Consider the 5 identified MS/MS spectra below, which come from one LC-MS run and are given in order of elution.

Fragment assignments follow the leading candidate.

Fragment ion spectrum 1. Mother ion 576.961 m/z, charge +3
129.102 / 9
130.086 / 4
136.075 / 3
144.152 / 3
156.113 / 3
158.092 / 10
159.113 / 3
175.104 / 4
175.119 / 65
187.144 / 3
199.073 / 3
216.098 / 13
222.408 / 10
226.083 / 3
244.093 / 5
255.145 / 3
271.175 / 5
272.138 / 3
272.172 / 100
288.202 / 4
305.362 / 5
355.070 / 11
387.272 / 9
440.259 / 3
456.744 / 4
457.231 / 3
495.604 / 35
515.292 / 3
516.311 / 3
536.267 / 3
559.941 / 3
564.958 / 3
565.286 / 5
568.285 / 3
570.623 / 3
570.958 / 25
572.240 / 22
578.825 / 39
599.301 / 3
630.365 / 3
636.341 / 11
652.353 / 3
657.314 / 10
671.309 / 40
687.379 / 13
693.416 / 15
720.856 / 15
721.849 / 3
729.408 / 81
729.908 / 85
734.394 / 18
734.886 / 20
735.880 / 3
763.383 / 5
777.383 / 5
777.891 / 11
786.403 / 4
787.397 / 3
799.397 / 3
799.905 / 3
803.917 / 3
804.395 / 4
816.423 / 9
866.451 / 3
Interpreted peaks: 175.119 = y(1); 288.202 = y(2); 387.272 = y(3); 516.311 = y(4); 630.365 = y(5); 687.379 = y(6); 816.423 = y(7); 578.825 = y(10) 2+; 636.341 = y(11) 2+; 495.604 = y(13) 3+; 244.093 = b(2); 572.240 = b(5); 456.744 = b(8) 2+; 671.309 = b(12) 2+; 720.856 = b(13) 2+; 777.383 = b(14) 2+; 158.092 = y(1)-NH3; 271.175 = y(2)-NH3; 799.397 = y(7)-NH3; 734.394 = y(13)-NH3 2+; 226.083 = b(2)-H2O; 216.098 = a(2); 570.623 = precursor-H2O 3+; 570.958 = precursor-NH3 3+; 272.138 = int. RD; 777.891 = b(14) 2+ iso1
Hits:
1) NEGRDLAREGNEVIR picked at isotope +1 [secure]
Modifications: none | Backbone bonds with an ion: 10 of 14 | Order taken from the database: N1-E2, G3-R4, L6-R8

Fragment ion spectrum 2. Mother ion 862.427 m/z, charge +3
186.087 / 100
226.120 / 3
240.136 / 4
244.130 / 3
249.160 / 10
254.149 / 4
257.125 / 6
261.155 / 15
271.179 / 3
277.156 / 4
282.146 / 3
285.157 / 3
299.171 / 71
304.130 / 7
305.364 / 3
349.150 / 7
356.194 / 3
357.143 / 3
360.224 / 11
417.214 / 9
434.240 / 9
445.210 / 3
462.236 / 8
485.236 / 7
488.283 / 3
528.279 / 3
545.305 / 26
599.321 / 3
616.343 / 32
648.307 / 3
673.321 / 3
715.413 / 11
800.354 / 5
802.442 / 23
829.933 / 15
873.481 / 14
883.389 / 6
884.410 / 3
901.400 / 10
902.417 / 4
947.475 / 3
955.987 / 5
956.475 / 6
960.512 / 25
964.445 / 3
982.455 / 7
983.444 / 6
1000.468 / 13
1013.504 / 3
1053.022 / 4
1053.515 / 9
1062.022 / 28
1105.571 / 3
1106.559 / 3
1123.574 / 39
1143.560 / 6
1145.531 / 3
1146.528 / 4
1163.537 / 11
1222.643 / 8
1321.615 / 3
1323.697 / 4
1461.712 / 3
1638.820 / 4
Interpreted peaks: 261.155 = y(2); 360.224 = y(3); 488.283 = y(4); 545.305 = y(5); 616.343 = y(6); 715.413 = y(7); 802.442 = y(8); 873.481 = y(9); 960.512 = y(10); 1123.574 = y(11); 1222.643 = y(12); 1323.697 = y(13); 1638.820 = y(16); 955.987 = y(19) 2+; 1013.504 = y(20) 2+; 1062.022 = y(21) 2+; 1143.560 = y(22) 2+; 186.087 = b(2); 299.171 = b(3); 462.236 = b(4); 1461.712 = b(14); 244.130 = y(2)-NH3; 528.279 = y(5)-NH3; 599.321 = y(6)-NH3; 1105.571 = y(11)-H2O; 1106.559 = y(11)-NH3; 947.475 = y(19)-NH3 2+; 1053.022 = y(21)-H2O 2+; 1053.515 = y(21)-NH3 2+; 282.146 = b(3)-NH3; 445.210 = b(4)-NH3; 800.354 = b(8)-H2O; 271.179 = a(3); 434.240 = a(4); 249.160 = int. IY-CO; 257.125 = int. AGQ; 277.156 = int. IY; 285.157 = int. GQV; 356.194 = int. VAGQ; 357.143 = int. PDGS; 485.236 = int. PDGSK
Hits:
1) GQIYPDGSKSNNTVYSASVAGQVNK picked at isotope +1 [secure]
Modifications: none | Backbone bonds with an ion: 18 of 24 | Order taken from the database: G1-Q2, G7-K9, S10-N12, N24-K25

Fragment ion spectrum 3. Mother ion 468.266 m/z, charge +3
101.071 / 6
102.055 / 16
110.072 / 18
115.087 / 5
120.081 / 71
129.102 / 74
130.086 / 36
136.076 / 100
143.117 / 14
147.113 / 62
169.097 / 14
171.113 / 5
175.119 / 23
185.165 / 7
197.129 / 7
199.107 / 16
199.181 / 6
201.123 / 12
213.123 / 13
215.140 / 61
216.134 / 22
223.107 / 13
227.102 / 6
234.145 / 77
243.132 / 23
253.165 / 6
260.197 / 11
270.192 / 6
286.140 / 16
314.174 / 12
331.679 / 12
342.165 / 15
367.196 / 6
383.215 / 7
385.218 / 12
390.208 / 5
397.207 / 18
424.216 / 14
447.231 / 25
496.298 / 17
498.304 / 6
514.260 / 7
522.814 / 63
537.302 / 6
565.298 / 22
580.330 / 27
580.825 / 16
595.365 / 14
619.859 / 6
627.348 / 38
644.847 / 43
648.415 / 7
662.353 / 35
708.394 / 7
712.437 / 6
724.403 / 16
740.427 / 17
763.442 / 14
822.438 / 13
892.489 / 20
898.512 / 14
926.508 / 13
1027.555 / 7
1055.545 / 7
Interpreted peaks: 147.113 = y(1); 234.145 = y(2); 397.207 = y(3); 199.107 = y(3) 2+; 565.298 = y(5); 662.353 = y(6); 331.679 = y(6) 2+; 522.814 = y(9) 2+; 580.330 = y(10) 2+; 644.847 = y(11) 2+; 243.132 = b(2); 627.348 = b(5); 314.174 = b(5) 2+; 740.427 = b(6); 129.102 = y(1)-H2O; 130.086 = y(1)-NH3; 216.134 = y(2)-H2O; 215.140 = a(2); 712.437 = a(6); 169.097 = int. PA; 270.192 = int. LR; 385.218 = int. DLR; 498.304 = int. DLRI; 514.260 = int. EDLR; 102.055 = imm(E); 136.076 = imm(Y)
Hits:
1) LEDLRIPPAYSK picked at isotope +1 [secure]
Modifications: none | Backbone bonds with an ion: 9 of 11 | Order taken from the database: L4-R5, P8-A9

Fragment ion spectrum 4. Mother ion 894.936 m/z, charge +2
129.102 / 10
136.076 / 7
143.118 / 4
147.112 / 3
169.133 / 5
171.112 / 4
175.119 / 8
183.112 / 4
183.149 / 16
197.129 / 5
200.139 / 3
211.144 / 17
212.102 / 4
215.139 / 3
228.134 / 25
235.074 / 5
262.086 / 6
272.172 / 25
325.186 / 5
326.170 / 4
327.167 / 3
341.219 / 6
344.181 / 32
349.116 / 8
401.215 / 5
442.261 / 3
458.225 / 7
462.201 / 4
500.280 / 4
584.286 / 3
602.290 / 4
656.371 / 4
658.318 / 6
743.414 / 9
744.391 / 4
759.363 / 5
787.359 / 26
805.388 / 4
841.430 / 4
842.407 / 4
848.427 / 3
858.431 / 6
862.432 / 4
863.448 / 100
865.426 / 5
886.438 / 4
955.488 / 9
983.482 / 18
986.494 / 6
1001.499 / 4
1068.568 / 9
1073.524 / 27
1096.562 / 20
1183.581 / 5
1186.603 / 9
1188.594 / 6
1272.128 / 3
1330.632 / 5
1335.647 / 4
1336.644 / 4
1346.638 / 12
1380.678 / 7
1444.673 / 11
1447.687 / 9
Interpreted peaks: 344.181 = y(3); 458.225 = y(4); 1001.499 = y(9); 171.112 = b(2); 658.318 = b(6); 787.359 = b(7); 983.482 = b(9); 1096.562 = b(10); 1330.632 = b(12); 1444.673 = b(13); 326.170 = y(3)-H2O; 886.438 = y(8)-H2O; 1380.678 = b(13)-CH4SO; 143.118 = a(2); 759.363 = a(7); 955.488 = a(9); 1068.568 = a(10); 862.432 = precursor-CH4SO 2+; 325.186 = int. NPL; 349.116 = int. SM[Oxidation]N; 462.201 = int. LSM[Oxidation]N
Hits:
1) GIDRDTEPVLSM[Oxidation]NPLN[Deamidated] picked at isotope +1 [probable]
Modifications: oxidation on M12 and deamidation on N16 | Backbone bonds with an ion: 7 of 15 | Order taken from the database: G1-I2, D3-T6, P8-V9, S11-M12, P14-N16

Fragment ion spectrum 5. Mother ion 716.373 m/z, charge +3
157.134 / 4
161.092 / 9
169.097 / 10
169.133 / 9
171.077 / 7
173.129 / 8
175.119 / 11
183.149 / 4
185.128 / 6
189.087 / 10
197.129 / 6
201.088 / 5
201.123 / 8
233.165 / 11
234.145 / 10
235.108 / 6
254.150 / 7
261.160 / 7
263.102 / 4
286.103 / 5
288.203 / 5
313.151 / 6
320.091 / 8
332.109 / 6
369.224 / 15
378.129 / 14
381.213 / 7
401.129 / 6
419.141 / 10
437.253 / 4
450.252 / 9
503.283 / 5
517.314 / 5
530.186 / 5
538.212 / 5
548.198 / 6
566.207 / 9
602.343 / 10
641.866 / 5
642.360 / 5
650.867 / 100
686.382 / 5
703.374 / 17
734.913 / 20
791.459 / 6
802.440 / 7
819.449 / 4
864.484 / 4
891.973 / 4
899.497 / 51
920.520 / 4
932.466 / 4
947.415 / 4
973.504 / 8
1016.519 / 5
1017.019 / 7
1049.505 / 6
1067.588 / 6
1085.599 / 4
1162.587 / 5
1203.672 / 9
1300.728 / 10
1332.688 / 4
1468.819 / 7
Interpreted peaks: 175.119 = y(1); 517.314 = y(5); 703.374 = y(7); 802.440 = y(8); 899.497 = y(9); 450.252 = y(9) 2+; 1085.599 = y(11); 320.091 = b(3); 947.415 = b(10); 1067.588 = y(11)-H2O; 254.150 = int. PVG
Hits:
1) GM[Oxidation]DIVDTGAALSVPVGEATLGR picked at isotope +2 [probable]
Modifications: oxidation on M2 | Backbone bonds with an ion: 8 of 21 | Order taken from the database: G1-D3, I4-A10, S12-V13, G16-E17, A18-G21

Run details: Protease: trypsin. The instrument in this experiment was Q Exactive HF; ions were fragmented by HCD.